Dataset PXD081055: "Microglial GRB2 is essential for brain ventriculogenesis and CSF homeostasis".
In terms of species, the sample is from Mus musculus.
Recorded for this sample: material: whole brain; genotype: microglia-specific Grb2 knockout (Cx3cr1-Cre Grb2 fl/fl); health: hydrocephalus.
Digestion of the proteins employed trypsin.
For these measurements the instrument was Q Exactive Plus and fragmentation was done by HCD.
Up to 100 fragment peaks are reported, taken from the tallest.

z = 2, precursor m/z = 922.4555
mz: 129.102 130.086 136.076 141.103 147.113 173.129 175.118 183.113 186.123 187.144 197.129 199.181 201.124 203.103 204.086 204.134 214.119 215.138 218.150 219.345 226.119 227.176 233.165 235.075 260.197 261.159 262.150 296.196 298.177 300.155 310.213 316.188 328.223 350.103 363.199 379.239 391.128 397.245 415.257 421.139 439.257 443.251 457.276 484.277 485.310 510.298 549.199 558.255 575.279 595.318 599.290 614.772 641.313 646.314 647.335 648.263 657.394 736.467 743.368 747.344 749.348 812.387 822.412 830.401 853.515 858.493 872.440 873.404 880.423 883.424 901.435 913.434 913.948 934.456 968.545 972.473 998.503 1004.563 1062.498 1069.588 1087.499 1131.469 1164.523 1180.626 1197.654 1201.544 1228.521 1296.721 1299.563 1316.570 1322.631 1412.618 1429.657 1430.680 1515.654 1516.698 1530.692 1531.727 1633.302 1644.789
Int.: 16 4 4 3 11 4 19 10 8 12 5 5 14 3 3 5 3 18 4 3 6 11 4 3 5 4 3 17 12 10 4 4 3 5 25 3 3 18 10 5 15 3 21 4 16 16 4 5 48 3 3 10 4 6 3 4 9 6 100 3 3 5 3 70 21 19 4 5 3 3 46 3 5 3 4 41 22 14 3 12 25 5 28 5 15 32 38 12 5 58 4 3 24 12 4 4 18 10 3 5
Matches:
1. VTLTLDNDAASPAPDTSR, high
Mods: none; Elemental formula: C76H126N22O31; Theoretical neutral mass: 1842.8959 Da; Mass error: +0.3 ppm; Intensity explained: 56%; Protein match: Contactin-associated protein like 5-1 (Cntnap5a, Q0V8T9); Protein positions: 462-479; Species: Mus musculus; Order not fixed by the main ion series: V1-T2, P14-D15
Assigned peaks: {"743.368": "y7", "830.401": "y8", "1316.570": "y13", "575.279": "y5", "901.435": "y9", "972.473": "y10", "1201.544": "y12", "363.199": "y3", "1087.499": "y11", "1429.657": "y14", "175.118": "y1", "215.138": "internal TL", "397.245": "b4-H2O", "1530.692": "y15", "296.196": "b3-H2O", "201.124": "b2", "187.144": "internal TL-CO", "298.177": "internal TLT-H2O", "183.113": "b2-H2O", "415.257": "b4", "646.314": "y6", "197.129": "internal TL-H2O", "558.255": "y5-NH3", "812.387": "y8-H2O", "913.948": "parent-NH3++", "173.129": "a2", "872.440": "b8", "310.213": "internal LTL-H2O", "316.188": "internal TLT", "883.424": "y9-H2O", "443.251": "internal LTLD", "1412.618": "y14-NH3", "328.223": "internal LTL", "262.150": "y2"}
Looks chimeric with: M[+15.9949]SDAQVQTDPVSIGPVGK [z=2] - y1 147.113, y2 204.134, b2 235.075, b3 350.103, b4 421.139, y5 457.276, b5 549.199, b6 648.263, y7 657.394, y9 853.515, y10 968.545, y11 1069.588, y12 1197.654, y13 1296.721